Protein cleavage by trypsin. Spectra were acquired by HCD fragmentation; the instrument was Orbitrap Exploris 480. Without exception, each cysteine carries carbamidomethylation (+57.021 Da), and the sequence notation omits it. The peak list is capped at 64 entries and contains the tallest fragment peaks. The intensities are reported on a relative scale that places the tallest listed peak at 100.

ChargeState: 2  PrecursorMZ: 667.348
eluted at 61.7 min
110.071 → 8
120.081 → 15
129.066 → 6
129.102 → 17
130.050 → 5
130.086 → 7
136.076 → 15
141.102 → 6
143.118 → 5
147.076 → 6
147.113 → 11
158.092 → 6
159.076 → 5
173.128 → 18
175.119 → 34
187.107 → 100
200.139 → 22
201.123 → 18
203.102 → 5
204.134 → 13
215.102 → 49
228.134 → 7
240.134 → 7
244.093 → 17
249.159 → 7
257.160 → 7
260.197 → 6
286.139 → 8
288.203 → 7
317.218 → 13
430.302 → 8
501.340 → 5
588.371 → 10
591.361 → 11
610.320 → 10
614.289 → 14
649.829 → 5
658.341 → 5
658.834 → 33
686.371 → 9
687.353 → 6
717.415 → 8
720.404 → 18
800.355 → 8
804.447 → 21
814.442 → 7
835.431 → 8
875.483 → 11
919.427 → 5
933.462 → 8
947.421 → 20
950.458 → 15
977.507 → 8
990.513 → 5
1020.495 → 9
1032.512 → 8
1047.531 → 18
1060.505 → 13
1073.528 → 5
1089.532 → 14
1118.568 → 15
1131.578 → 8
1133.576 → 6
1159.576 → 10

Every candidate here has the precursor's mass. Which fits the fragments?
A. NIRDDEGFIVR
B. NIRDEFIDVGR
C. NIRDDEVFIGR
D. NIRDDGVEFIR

Final answer: A, NIRDDEGFIVR. Matched ions (b and y): 12 for A, 6 for B, 9 for C and 9 for D.

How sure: 0.99
Peak annotations:
120.081: imm(F)
158.092: y1-NH3
175.119: y1
200.139: a2
228.134: b2
257.160: y2-NH3
591.361: y5
610.320: y10²⁺
614.289: b5
658.341: precursor-H2O²⁺
658.834: precursor-NH3²⁺
720.404: y6
800.355: b7
835.431: y7
919.427: a8
947.421: b8
950.458: y8
1032.512: a9
1060.505: b9
1089.532: y9-NH3
1131.578: a10
1159.576: b10